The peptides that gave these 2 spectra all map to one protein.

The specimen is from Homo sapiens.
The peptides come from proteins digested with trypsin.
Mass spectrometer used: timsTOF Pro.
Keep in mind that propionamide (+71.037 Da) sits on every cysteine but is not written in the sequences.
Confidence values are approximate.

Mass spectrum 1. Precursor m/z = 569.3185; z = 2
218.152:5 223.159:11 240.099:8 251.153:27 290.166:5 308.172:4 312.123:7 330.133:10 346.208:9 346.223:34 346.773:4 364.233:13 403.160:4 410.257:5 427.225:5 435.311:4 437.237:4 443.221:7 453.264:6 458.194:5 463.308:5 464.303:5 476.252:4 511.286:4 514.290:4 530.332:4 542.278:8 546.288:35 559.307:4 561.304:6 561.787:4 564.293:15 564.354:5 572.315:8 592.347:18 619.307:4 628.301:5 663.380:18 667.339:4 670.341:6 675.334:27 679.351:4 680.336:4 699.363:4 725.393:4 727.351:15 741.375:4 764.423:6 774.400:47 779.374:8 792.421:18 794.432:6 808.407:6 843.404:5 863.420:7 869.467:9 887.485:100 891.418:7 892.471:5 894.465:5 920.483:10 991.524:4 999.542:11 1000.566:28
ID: HLLVEAEQAK, probability 99%
Matched peaks:
218.152 y2
223.159 a2
251.153 b2
346.208 y3
346.223 b3-H2O
364.233 b3
435.311 a4
463.308 b4
546.288 y5
564.354 a5
592.347 b5
663.380 b6
675.334 y6
774.400 y7
792.421 b7
869.467 y8-H2O
887.485 y8
920.483 b8
991.524 b9
1000.566 y9

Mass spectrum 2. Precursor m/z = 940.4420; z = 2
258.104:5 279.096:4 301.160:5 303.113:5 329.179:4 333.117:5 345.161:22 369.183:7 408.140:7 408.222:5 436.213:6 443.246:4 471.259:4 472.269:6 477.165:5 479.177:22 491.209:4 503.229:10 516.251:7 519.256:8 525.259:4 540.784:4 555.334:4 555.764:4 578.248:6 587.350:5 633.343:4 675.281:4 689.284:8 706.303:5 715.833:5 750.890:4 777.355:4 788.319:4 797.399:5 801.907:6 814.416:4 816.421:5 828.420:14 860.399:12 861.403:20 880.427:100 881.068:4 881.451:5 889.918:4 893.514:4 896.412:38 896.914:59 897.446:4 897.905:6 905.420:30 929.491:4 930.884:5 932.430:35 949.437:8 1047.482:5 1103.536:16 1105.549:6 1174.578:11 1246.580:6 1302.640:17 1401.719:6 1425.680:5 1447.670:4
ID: YDEAVQACLNDGAQIAK, probability 99%
Matched peaks:
279.096 b2
408.140 b3
479.177 b4
578.248 b5
587.350 y6
689.284 b6-NH3
706.303 b6
777.355 b7
816.421 y8
929.491 y9
1103.536 y10
1174.578 y11
1302.640 y12
1401.719 y13

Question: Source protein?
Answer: Hyaluronan and proteoglycan link protein 1 (HAPLN1, P10915).

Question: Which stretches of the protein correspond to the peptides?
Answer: HLLVEAEQAK (39-48), YDEAVQACLNDGAQIAK (272-288).

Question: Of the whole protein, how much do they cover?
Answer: Covered: 27 of 354 residues = 8%.